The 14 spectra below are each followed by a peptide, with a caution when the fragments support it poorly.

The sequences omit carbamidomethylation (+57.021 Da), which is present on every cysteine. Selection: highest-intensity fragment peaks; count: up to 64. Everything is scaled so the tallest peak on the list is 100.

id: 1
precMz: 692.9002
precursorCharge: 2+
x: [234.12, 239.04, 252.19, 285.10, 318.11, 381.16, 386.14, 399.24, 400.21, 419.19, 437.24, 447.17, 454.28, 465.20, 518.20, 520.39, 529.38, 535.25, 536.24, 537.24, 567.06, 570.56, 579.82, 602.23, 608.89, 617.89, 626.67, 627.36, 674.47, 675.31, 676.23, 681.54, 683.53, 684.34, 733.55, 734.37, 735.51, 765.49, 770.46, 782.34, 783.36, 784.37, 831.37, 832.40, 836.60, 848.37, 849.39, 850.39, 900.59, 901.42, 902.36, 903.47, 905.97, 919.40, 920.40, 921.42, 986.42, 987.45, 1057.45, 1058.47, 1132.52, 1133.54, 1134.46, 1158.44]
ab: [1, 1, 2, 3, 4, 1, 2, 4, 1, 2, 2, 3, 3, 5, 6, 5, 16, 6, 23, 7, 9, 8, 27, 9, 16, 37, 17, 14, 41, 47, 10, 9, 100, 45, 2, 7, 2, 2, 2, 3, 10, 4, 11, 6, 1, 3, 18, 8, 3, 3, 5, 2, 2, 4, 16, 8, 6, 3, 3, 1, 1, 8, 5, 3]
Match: LLTHHK[+4.0251]DHFTK[+4.0251]
Certainty: confident
PTMs: a SILAC label on K6 and a SILAC label on K11
Backbone bonds with an ion: 9 of 10
Taxon: Homo sapiens
Residues the ladder does not order: none
Interpreted peaks: 234.12: y2-H2O, 252.19: y2, 381.16: y3-H2O, 399.24: y3, 400.21: y3 isotope, 437.24: a4, 447.17: b4-H2O, 465.20: b4, 518.20: y4-H2O, 529.38: y8(2+), 536.24: y4, 537.24: y4 isotope, 579.82: y9(2+), 602.23: b5, 608.89: b10-H2O(2+), 617.89: b10(2+), 627.36: y10-H2O(2+), 683.53: precursor-H2O(2+), 734.37: b6, 735.51: b6 isotope, 765.49: y6-H2O, 783.36: y6, 784.37: y6 isotope, 831.37: b7-H2O, 849.39: b7, 850.39: b7 isotope, 902.36: y7-H2O, 920.40: y7, 921.42: y7 isotope, 986.42: b8, 987.45: b8 isotope, 1057.45: y8, 1058.47: y8 isotope, 1133.54: b9, 1134.46: b9 isotope, 1158.44: y9

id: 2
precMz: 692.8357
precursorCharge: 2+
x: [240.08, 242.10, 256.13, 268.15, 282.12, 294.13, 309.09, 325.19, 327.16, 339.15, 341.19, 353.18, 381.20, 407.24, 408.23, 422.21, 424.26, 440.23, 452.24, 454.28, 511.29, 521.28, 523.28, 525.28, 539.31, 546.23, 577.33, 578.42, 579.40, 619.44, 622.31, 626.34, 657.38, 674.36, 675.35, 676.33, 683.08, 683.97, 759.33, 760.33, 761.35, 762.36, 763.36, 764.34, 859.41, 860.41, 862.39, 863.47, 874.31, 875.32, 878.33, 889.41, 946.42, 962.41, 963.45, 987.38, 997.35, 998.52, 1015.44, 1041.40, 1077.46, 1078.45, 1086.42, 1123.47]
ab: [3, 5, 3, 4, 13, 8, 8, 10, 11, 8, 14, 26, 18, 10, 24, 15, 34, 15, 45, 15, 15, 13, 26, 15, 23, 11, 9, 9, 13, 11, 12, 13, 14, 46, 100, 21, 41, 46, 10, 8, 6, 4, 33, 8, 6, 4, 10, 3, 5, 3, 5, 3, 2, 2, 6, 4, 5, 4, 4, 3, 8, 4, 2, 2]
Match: FCNTVHDIVNR[+10.0083]
Certainty: confident
PTMs: a heavy SILAC label on R11
Backbone bonds with an ion: 9 of 10
Taxon: Homo sapiens
Residues the ladder does not order: N10-R11
Interpreted peaks: 282.12: y2-NH3, 381.20: y3-NH3, 422.21: b3, 511.29: y4, 523.28: b4, 539.31: y9(2+), 619.44: y10(2+), 622.31: b5, 626.34: y5, 683.97: precursor-H2O(2+), 759.33: b6, 763.36: y6, 764.34: y6 isotope, 862.39: y7, 863.47: y7 isotope, 874.31: b7, 875.32: b7 isotope, 946.42: y8-NH3, 963.45: y8, 987.38: b8, 1077.46: y9, 1078.45: y9 isotope, 1086.42: b9

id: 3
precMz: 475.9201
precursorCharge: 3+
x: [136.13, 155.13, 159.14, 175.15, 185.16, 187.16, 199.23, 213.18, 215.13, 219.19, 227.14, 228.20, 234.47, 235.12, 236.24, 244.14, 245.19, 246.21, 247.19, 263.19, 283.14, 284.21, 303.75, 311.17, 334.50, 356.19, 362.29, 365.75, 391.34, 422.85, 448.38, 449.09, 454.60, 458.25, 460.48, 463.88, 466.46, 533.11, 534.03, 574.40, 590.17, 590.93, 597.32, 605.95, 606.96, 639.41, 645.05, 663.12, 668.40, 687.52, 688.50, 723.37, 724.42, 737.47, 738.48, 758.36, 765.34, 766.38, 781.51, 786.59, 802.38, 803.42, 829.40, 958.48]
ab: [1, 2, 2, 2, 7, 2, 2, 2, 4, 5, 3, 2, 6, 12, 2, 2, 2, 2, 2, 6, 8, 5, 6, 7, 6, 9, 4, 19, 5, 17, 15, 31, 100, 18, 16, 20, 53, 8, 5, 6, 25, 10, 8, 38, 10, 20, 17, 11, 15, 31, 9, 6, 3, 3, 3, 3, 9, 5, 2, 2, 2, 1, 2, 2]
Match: M[+15.9949]VNHFIAEFK[+8.0142]R[+10.0083]
Certainty: confident
PTMs: oxidation on M1, a heavy SILAC label on K10 and a heavy SILAC label on R11
Backbone bonds with an ion: 7 of 10
Taxon: Homo sapiens
Residues the ladder does not order: M1-V2, H4-F5, F9-K10
Interpreted peaks: 185.16: y1, 219.19: a2, 235.12: y3(2+), 356.19: y8(3+), 391.34: y6(2+), 590.17: y9(2+), 597.32: y4, 645.05: b5, 668.40: y5, 758.36: b6, 781.51: y6, 829.40: b7, 958.48: b8

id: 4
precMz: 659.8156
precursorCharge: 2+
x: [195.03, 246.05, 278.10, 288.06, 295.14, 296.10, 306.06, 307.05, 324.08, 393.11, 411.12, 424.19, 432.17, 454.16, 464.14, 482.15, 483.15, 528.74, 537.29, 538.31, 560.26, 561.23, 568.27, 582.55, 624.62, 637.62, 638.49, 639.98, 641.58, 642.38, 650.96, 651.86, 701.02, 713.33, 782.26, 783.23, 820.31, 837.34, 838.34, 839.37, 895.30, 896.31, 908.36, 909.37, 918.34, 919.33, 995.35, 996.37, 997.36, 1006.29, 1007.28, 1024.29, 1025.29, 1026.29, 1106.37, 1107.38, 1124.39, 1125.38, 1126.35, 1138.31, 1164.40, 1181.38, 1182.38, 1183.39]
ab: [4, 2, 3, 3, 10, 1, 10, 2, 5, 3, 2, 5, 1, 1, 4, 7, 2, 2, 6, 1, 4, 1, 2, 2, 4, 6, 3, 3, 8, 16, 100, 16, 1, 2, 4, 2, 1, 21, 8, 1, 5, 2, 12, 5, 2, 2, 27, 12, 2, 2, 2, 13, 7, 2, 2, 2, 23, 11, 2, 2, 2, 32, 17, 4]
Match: HGESAWNLENR[+6.0201]
Certainty: confident
PTMs: a heavy SILAC label on R11
Backbone bonds with an ion: 8 of 10
Taxon: Homo sapiens
Residues the ladder does not order: W6-N7, N10-R11
Interpreted peaks: 195.03: b2, 278.10: y2-NH3, 295.14: y2, 306.06: b3-H2O, 324.08: b3, 393.11: b4-H2O, 411.12: b4, 424.19: y3, 464.14: b5-H2O, 482.15: b5, 483.15: b5 isotope, 537.29: y4, 538.31: y4 isotope, 650.96: precursor-H2O(2+), 782.26: b7, 783.23: b7 isotope, 837.34: y6, 838.34: y6 isotope, 895.30: b8, 896.31: b8 isotope, 908.36: y7, 909.37: y7 isotope, 995.35: y8, 996.37: y8 isotope, 1024.29: b9, 1025.29: b9 isotope, 1124.39: y9, 1125.38: y9 isotope, 1181.38: y10, 1182.38: y10 isotope

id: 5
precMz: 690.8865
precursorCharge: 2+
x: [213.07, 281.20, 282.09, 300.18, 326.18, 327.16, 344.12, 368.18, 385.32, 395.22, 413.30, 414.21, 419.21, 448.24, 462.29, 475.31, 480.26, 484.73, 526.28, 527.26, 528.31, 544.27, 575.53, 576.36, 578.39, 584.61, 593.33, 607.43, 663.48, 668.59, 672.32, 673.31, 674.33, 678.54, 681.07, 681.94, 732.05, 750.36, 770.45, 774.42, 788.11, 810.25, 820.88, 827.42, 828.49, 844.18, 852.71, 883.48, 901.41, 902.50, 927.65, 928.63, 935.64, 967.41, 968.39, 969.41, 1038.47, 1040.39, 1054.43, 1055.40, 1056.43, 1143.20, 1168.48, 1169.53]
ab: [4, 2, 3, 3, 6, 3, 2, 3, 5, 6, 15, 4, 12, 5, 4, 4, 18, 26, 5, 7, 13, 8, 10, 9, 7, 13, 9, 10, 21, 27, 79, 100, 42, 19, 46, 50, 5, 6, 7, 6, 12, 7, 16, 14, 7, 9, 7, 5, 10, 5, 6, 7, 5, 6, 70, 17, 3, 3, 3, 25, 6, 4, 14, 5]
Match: VLLSPDYLPAMR[+6.0201]
Certainty: probable
PTMs: a heavy SILAC label on R12
Backbone bonds with an ion: 5 of 11
Taxon: Homo sapiens
Residues the ladder does not order: V1-L2, P5-Y7, P9-R12
Interpreted peaks: 213.07: b2, 326.18: b3, 385.32: a4, 395.22: b4-H2O, 413.30: b4, 414.21: b4 isotope, 480.26: y4, 484.73: y8(2+), 528.31: y9(2+), 584.61: y10(2+), 593.33: y5, 681.94: precursor-H2O(2+), 770.45: b7-H2O, 883.48: b8-H2O, 901.41: b8, 902.50: b8 isotope, 968.39: y8, 969.41: y8 isotope, 1038.47: y9-NH3, 1055.40: y9, 1056.43: y9 isotope, 1168.48: y10, 1169.53: y10 isotope

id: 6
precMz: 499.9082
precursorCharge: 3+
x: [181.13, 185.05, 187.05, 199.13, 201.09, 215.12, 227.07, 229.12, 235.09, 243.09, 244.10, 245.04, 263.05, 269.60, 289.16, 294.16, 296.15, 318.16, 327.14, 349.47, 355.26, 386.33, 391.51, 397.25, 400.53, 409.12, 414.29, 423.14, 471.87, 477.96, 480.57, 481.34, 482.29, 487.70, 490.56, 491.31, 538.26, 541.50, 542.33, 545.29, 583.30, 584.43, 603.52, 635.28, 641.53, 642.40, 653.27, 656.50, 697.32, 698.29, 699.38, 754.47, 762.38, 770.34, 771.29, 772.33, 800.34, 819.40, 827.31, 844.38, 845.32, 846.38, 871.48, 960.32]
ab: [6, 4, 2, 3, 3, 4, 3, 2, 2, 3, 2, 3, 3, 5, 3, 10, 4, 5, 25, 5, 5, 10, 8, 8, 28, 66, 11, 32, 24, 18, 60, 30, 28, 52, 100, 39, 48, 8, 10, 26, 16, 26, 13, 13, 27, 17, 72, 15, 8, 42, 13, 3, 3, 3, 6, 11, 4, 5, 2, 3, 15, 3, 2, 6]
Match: K[+4.0251]YTGEDFDEDLR[+6.0201]
Certainty: confident
PTMs: a SILAC label on K1 and a heavy SILAC label on R12
Backbone bonds with an ion: 9 of 11
Taxon: Homo sapiens
Residues the ladder does not order: K1-Y2, G4-E5
Interpreted peaks: 181.13: y1, 199.13: b3(2+), 269.60: y4(2+), 294.16: y2, 296.15: b2, 327.14: y5(2+), 397.25: b3, 400.53: y6(2+), 409.12: y3, 414.29: b7-H2O(2+), 423.14: b7(2+), 471.87: b8-H2O(2+), 480.57: b8(2+), 538.26: y4, 542.33: y9-H2O(2+), 545.29: b9(2+), 583.30: b5, 635.28: y5-H2O, 653.27: y5, 698.29: b6, 699.38: b6 isotope, 800.34: y6, 827.31: b7-H2O, 845.32: b7, 846.38: b7 isotope, 960.32: b8

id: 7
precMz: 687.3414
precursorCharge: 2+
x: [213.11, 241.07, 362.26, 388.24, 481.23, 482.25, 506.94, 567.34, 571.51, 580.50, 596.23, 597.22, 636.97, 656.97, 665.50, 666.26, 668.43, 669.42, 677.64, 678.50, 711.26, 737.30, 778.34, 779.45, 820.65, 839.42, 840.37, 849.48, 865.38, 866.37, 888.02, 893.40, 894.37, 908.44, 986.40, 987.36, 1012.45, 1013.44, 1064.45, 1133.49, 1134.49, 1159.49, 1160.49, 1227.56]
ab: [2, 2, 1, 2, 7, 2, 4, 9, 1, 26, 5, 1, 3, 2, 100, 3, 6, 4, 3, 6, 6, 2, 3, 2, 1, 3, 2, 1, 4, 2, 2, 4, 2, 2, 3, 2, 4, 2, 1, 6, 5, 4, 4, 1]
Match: [+26.0157]-TIFFKDDGNYK
Certainty: possible
Interpreted peaks: 213.11: a2, 481.23: y4, 482.25: y4 isotope, 567.34: y9(2+), 596.23: y5, 597.22: y5 isotope, 678.50: precursor-H2O(2+), 711.26: y6, 778.34: b6, 779.45: b6 isotope, 839.42: y7, 840.37: y7 isotope, 865.38: a7, 893.40: b7, 894.37: b7 isotope, 986.40: y8, 987.36: y8 isotope, 1064.45: b9, 1133.49: y9, 1134.49: y9 isotope, 1227.56: b10

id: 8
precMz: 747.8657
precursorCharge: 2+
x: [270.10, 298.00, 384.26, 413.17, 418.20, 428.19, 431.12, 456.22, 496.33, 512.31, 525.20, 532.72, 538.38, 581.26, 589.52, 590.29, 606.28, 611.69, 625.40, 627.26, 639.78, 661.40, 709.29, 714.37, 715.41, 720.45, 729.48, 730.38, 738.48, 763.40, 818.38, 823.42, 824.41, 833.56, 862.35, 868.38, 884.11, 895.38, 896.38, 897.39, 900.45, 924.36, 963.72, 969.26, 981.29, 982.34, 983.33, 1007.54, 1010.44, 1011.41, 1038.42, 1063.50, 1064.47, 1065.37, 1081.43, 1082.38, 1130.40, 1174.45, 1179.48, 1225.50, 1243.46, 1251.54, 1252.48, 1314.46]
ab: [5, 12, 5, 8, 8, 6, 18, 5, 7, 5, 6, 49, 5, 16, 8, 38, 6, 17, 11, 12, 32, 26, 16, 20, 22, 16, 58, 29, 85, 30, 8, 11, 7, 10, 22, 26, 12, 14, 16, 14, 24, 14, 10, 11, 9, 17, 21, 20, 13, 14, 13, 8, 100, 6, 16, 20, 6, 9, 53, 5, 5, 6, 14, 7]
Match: DTVDPVQDEMLAR[+6.0201]
Certainty: confident
PTMs: a heavy SILAC label on R13
Backbone bonds with an ion: 9 of 12
Taxon: Homo sapiens
Residues the ladder does not order: D1-T2, P5-V6, Q7-D8
Interpreted peaks: 298.00: b3-H2O, 413.17: b4-H2O, 431.12: b4, 496.33: y4, 532.72: y9(2+), 590.29: y10(2+), 625.40: y5, 627.26: b6, 639.78: y11(2+), 738.48: precursor-H2O(2+), 868.38: y7, 981.29: b9-H2O, 982.34: b9-NH3, 1064.47: y9, 1065.37: y9 isotope, 1130.40: b10, 1179.48: y10, 1225.50: b11-H2O, 1243.46: b11, 1314.46: b12

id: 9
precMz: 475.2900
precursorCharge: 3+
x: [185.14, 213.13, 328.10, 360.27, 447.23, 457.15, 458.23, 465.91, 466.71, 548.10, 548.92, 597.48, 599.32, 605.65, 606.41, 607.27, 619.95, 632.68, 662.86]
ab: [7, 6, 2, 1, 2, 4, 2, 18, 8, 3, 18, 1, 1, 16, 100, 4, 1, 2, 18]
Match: VLDPFTIK[+4.0251]PLDR[+6.0201]
Certainty: likely
Interpreted peaks: 185.14: a2, 213.13: b2, 548.92: y9(2+), 606.41: y10(2+), 662.86: y11(2+)

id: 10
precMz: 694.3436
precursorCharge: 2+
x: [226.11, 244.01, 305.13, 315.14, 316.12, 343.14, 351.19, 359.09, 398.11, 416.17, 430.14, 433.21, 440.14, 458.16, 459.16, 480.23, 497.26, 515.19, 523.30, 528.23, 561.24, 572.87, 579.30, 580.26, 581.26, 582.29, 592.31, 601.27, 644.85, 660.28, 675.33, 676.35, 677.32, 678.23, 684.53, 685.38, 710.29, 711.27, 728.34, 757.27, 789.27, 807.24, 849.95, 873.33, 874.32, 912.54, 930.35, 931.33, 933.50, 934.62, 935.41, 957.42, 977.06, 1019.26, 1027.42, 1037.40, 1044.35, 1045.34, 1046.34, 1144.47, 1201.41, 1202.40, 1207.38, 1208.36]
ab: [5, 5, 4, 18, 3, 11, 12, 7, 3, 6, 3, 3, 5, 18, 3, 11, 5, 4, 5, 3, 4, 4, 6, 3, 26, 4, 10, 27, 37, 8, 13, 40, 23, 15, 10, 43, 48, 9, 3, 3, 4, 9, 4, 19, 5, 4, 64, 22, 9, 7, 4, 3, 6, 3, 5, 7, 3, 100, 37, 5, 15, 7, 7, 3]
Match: VSGVDGYETEGIR[+6.0201]
Certainty: confident
PTMs: a heavy SILAC label on R13
Backbone bonds with an ion: 11 of 12
Taxon: Homo sapiens
Residues the ladder does not order: G11-I12
Interpreted peaks: 226.11: b3-H2O, 244.01: b3, 315.14: a4, 343.14: b4, 351.19: y3, 430.14: a5, 440.14: b5-H2O, 458.16: b5, 459.16: b5 isotope, 480.23: y4, 497.26: b6-H2O, 515.19: b6, 523.30: y9(2+), 572.87: y10(2+), 581.26: y5, 582.29: y5 isotope, 592.31: y11-H2O(2+), 601.27: y11(2+), 644.85: y12(2+), 660.28: b7-H2O, 685.38: precursor-H2O(2+), 710.29: y6, 711.27: y6 isotope, 789.27: b8-H2O, 807.24: b8, 873.33: y7, 874.32: y7 isotope, 930.35: y8, 931.33: y8 isotope, 1019.26: b10-H2O, 1027.42: y9-H2O, 1037.40: b10, 1045.34: y9, 1046.34: y9 isotope, 1144.47: y10, 1201.41: y11, 1202.40: y11 isotope, 1207.38: b12, 1208.36: b12 isotope

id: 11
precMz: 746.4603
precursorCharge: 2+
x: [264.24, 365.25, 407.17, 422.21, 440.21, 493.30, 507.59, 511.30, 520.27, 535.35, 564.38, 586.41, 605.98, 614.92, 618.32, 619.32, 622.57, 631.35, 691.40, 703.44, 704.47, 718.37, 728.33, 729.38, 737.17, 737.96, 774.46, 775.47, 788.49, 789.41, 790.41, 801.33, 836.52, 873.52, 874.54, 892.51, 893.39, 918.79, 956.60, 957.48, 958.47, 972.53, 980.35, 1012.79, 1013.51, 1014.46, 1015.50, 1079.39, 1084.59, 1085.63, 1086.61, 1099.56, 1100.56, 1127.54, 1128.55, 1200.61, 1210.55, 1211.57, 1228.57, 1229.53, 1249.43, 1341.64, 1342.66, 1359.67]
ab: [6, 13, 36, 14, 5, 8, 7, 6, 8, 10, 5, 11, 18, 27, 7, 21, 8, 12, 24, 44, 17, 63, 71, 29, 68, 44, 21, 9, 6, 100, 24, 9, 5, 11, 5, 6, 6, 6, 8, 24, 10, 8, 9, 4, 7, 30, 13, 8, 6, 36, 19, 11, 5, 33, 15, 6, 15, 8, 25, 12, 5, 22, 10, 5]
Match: R[+6.0201]EDLVVAPAGITLK[+4.0251]
Certainty: confident
PTMs: a heavy SILAC label on R1 and a SILAC label on K14
Backbone bonds with an ion: 10 of 13
Taxon: Homo sapiens
Residues the ladder does not order: R1-D3, P8-A9
Interpreted peaks: 365.25: y3, 407.17: b3, 520.27: b4, 535.35: y5, 564.38: b11(2+), 614.92: b12(2+), 619.32: b5, 703.44: y7, 704.47: y7 isotope, 718.37: b6, 737.17: precursor-H2O(2+), 774.46: y8, 775.47: y8 isotope, 789.41: b7, 790.41: b7 isotope, 873.52: y9, 874.54: y9 isotope, 957.48: b9, 958.47: b9 isotope, 972.53: y10, 1014.46: b10, 1015.50: b10 isotope, 1085.63: y11, 1086.61: y11 isotope, 1099.56: a11, 1127.54: b11, 1128.55: b11 isotope, 1210.55: b12-H2O, 1228.57: b12, 1229.53: b12 isotope, 1341.64: b13, 1342.66: b13 isotope

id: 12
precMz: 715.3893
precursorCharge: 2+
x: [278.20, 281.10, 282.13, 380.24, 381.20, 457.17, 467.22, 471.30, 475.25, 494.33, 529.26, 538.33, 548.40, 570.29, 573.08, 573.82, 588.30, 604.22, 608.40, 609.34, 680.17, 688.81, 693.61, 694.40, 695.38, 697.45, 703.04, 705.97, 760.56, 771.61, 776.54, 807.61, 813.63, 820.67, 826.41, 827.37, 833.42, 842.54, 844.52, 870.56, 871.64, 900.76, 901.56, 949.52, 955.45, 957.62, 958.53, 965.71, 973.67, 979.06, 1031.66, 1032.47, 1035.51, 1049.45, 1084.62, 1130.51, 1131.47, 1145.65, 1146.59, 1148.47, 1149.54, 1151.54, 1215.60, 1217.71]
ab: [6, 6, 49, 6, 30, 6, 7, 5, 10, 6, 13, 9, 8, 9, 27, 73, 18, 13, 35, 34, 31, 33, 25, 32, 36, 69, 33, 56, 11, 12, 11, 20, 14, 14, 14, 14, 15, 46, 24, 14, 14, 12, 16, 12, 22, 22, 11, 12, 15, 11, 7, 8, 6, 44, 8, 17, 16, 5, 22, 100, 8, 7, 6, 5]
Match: ITMELFSNIVPR[+10.0083]
Certainty: confident
PTMs: a heavy SILAC label on R12
Backbone bonds with an ion: 8 of 11
Taxon: Homo sapiens
Residues the ladder does not order: I1-T2, S7-N8, P11-R12
Interpreted peaks: 282.13: y2, 381.20: y3, 457.17: b4-H2O, 475.25: b4, 494.33: y4, 570.29: b5-H2O, 588.30: b5, 608.40: y5 or y10(2+), 695.38: y6, 705.97: precursor-H2O(2+), 842.54: y7, 955.45: y8, 1032.47: b9-NH3, 1049.45: b9, 1084.62: y9, 1130.51: b10-H2O, 1148.47: b10, 1149.54: b10 isotope, 1215.60: y10, 1217.71: a11

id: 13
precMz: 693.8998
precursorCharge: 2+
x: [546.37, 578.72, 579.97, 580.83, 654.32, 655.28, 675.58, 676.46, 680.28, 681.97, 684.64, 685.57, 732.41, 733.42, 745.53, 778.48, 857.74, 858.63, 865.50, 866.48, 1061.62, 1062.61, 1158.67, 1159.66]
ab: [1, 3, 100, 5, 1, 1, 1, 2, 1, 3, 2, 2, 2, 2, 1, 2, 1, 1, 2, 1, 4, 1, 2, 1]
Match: DLPPVSGSIIWAK[+4.0251]
Certainty: probable
PTMs: a SILAC label on K13
Backbone bonds with an ion: 2 of 12
Taxon: Homo sapiens
Residues the ladder does not order: D1-L2, P4-K13
Interpreted peaks: 579.97: y11(2+), 1061.62: y10, 1062.61: y10 isotope

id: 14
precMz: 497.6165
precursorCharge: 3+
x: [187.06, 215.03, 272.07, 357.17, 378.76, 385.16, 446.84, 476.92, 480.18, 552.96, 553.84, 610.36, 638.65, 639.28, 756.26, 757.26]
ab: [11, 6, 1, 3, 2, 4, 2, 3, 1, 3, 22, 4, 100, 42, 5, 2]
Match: TIGILTK[+8.0142]PDLMDR[+10.0083]
Certainty: probable
PTMs: a heavy SILAC label on K7 and a heavy SILAC label on R13
Backbone bonds with an ion: 4 of 12
Taxon: Homo sapiens
Residues the ladder does not order: T1-I2, L5-K7, P8-R13
Interpreted peaks: 187.06: a2, 215.03: b2, 272.07: b3, 357.17: a4, 385.16: b4, 553.84: y9(2+), 610.36: y10(2+), 638.65: y11(2+), 756.26: y6, 757.26: y6 isotope

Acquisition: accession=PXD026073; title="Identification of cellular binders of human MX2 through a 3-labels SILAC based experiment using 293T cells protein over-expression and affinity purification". Derived from Homo sapiens. Enzyme used for proteolysis: trypsin. Spectrometer: LTQ Orbitrap Velos. Expect fragment mass errors of up to 0.5 m/z.